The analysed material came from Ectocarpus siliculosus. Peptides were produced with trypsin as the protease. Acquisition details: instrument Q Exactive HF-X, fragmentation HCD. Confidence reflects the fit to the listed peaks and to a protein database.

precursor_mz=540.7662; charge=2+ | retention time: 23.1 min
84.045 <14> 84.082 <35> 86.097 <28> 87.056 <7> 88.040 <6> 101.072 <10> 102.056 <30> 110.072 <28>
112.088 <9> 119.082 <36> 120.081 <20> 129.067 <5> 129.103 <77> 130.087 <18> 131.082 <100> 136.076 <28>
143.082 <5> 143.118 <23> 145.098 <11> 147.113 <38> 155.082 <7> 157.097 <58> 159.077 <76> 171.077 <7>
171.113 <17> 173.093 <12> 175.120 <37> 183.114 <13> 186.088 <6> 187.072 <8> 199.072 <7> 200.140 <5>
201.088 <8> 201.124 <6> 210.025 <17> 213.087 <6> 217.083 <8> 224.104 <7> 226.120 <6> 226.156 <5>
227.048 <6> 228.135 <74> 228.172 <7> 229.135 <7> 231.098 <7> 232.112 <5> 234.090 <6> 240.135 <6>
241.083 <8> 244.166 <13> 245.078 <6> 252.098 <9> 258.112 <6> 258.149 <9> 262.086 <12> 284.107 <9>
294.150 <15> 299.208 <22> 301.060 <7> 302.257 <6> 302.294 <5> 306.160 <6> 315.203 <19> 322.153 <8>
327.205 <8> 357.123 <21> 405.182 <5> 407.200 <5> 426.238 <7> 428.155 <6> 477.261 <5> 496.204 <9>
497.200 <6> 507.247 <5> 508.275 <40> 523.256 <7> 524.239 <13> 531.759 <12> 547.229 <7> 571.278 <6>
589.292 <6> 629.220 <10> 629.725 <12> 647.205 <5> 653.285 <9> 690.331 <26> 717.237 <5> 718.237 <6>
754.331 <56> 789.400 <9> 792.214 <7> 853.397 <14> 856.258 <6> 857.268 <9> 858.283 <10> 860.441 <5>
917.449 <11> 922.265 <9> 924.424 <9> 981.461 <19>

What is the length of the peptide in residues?
10 residues long.

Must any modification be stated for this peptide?
Yes. Reportable: oxidation on M9.

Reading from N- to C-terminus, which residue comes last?
K, that is, lysine.

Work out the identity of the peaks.
84.045 imm. E-H2O
84.082 imm. K-NH3
102.056 imm. E
129.103 a2
130.087 y1-NH3
147.113 y1
157.097 b2
200.140 a3
228.135 b3
294.150 y2
299.208 a4
327.205 b4
405.182 y3-H2O
524.239 y4
531.759 precursor-H2O^2
653.285 y5
690.331 y6-CH4SO
754.331 y6
789.400 y7-CH4SO
853.397 y7
860.441 y8-CH4SO
924.424 y8
981.461 y9

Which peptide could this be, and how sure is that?
VGAVTETEM(ox)K [99%]

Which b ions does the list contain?
b2, b3 and b4.

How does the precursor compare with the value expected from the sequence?
m/z (calc) = 540.7657; error = +0.9 ppm.

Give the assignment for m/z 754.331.
Peak at m/z 754.331, assigned y6: the last 6 residues (TETEMK), charge 1+.

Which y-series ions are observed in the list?
y1, y2, y4, y5, y6, y7, y8 and y9.